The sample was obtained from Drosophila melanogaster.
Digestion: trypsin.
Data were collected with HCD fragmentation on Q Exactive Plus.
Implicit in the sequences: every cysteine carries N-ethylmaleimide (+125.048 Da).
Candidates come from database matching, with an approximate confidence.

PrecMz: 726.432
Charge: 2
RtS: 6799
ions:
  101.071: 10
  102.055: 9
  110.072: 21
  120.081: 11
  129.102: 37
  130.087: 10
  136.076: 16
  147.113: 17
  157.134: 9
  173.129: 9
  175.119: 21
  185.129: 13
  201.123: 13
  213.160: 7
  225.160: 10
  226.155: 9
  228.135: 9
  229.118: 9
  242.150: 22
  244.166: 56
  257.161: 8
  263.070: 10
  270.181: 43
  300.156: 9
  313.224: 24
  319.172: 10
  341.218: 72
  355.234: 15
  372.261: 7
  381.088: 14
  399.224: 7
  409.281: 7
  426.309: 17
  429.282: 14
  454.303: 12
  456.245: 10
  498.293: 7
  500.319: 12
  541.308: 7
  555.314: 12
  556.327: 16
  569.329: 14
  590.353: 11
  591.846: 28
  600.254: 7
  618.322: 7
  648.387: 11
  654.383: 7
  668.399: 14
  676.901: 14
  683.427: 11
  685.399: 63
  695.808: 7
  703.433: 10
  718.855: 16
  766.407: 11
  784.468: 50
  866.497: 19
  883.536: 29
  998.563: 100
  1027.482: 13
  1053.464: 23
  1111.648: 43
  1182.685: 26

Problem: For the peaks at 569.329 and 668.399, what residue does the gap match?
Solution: With a residue mass of 99.068, valine (V) matches the gap of 99.070.

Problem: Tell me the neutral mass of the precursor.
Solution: 1450.849 Da = 2 × (m/z − 1.00728).

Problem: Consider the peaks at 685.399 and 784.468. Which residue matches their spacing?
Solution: The gap is 99.069, which matches valine (V), residue mass 99.068.

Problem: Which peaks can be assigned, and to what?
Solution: 147.113 -> y1 +K | 244.166 -> y2 +P | 372.261 -> y3 +K | 429.282 -> y4 +G | 500.319 -> y5 +A | 685.399 -> y7 +GQ | 784.468 -> y8 +V | 883.536 -> y9 +V | 998.563 -> y10 +D | 1111.648 -> y11 +I | 556.327 -> y11^2+ | 1182.685 -> y12 +A | 591.846 -> y12^2+ | 648.387 -> y13^2+ +I | 676.901 -> y14^2+ +G | 270.181 -> b3 +VGI | 341.218 -> b4 +A | 454.303 -> b5 +I | 569.329 -> b6 +D | 668.399 -> b7 +V | 130.087 -> y1-NH3 | 226.155 -> y2-H2O | 355.234 -> y3-NH3 | 129.102 -> a2 | 313.224 -> a4 | 426.309 -> a5 | 157.134 -> int. IA-CO | 185.129 -> int. IA | 201.123 -> int. ID-CO | 229.118 -> int. ID | 242.150 -> int. GIA | 257.161 -> int. AGK | 300.156 -> int. AID | 399.224 -> int. AIDV | 101.071 -> Imm-Q

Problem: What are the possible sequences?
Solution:
#1 VGIAIDVVGQAGKPK (near certain)

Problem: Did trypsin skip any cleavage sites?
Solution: No missed cleavages.

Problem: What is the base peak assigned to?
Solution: You are looking at y10 at m/z 998.563, which corresponds to the last 10 residues (DVVGQAGKPK), charge 1+.

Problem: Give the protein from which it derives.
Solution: 26S proteasome non-ATPase regulatory subunit 2 (Rpn1, Q9VW54), residues 857 to 871.